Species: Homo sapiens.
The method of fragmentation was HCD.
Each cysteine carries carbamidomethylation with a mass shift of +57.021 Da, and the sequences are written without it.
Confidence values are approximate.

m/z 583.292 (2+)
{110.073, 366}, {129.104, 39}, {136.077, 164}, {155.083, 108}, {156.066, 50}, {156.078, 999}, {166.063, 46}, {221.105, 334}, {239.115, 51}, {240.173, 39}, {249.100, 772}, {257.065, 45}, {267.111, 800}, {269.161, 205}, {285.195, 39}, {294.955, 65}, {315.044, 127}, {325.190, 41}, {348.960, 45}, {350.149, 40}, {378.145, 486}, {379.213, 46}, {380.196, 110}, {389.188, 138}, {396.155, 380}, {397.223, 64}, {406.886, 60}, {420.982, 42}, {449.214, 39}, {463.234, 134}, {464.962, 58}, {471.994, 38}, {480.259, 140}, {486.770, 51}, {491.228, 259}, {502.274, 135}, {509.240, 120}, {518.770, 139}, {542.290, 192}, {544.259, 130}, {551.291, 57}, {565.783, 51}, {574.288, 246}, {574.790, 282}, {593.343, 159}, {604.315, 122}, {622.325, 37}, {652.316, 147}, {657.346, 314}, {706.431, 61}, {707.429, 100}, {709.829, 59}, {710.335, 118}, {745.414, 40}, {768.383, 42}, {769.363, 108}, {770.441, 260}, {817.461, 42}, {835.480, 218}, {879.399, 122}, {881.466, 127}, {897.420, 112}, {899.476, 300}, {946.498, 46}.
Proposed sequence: EHEILM(ox)QLH 0.99
Protein: Translin-associated factor X-interacting protein 1 (TSNAXIP1, Q2TAA8)
Protein positions: 288-296
Organism: Homo sapiens
Stretches of unproven order: none
Peak assignments: {"110.07": "immonium H", "156.08": "y1", "239.12": "a2", "249.10": "b2-H2O", "267.11": "b2", "269.16": "y2", "378.15": "b3-H2O", "379.21": "y3-H2O", "380.20": "y3-NH3", "389.19": "int(LM(ox)Q)", "396.16": "b3", "397.22": "y3", "449.21": "b7(2+)", "480.26": "y4-CH4SO", "486.77": "y8-CH4SO(2+)", "491.23": "b4-H2O", "502.27": "int(ILM(ox)Q)", "509.24": "b4", "518.77": "y8(2+)", "544.26": "y4", "551.29": "prec-CH4SO(2+)", "574.29": "prec-H2O(2+)", "574.79": "prec-H2O(2+) isotope", "593.34": "y5-CH4SO", "604.32": "b5-H2O", "622.33": "b5", "657.35": "y5", "706.43": "y6-CH4SO", "769.36": "b6", "881.47": "y7-H2O", "897.42": "b7", "899.48": "y7"}